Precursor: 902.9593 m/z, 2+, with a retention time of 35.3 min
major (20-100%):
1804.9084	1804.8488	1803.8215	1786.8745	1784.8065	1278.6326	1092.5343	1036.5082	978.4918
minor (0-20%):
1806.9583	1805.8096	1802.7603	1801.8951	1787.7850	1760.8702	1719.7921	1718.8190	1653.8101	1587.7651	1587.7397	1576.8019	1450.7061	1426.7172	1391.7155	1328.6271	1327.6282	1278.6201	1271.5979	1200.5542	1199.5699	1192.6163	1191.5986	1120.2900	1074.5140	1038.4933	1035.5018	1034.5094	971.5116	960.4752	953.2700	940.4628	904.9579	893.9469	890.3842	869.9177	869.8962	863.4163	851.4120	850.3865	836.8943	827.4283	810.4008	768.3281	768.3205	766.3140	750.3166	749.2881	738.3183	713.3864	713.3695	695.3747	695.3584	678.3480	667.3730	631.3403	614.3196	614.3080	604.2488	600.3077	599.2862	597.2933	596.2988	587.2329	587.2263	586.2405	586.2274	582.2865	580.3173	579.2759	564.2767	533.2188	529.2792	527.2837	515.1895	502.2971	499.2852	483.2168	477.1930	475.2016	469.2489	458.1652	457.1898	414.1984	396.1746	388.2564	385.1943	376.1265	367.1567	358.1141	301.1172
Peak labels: 388.2564 = y3 +LQK, 502.2971 = y4 +N, 631.3403 = y5 +E, 978.4918 = y8 +PSY, 1092.5343 = y9 +N, 1191.5986 = y10 +V, 596.2988 = y10(2+), 1278.6326 = y11 +S, 1391.7155 = y12 +L, 1576.8019 = y14 +GQ, 414.1984 = b4, 527.2837 = b5 +L, 614.3196 = b6 +S, 713.3864 = b7 +V, 827.4283 = b8 +N, 863.4163 = y7-H2O, 960.4752 = y8-H2O, 1074.5140 = y9-H2O, 597.2933 = b6-NH3, 695.3747 = b7-H2O, 810.4008 = b8-NH3, 499.2852 = a5, 893.9469 = precursor-H2O(2+), 1804.9084 = precursor, 301.1172 = int. DGQ
Peptide: IDGQLSVNPSYENLQK (0.99)
Formula: C78H125N21O28; Calculated mass: 1803.9003 Da; Error: +2.1 ppm; Intensity explained: 42%; Backbone bonds with an ion: 9 of 15; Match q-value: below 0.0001; Source protein: Polyribonucleotide nucleotidyltransferase (pnp, A0A3M7TIS5); Organism: Chryseobacterium nematophagum; Order not shown by the fragments: I1-D2, G3-Q4, P9-Y11, L14-K16

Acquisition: The material is from Chryseobacterium nematophagum. Recorded for this sample: material: culture supernatant (secreted proteins); genotype: wild type; time: overnight culture; extract: TCA precipitation. Peptides were generated by digestion with trypsin. The peptides were measured on timsTOF HT.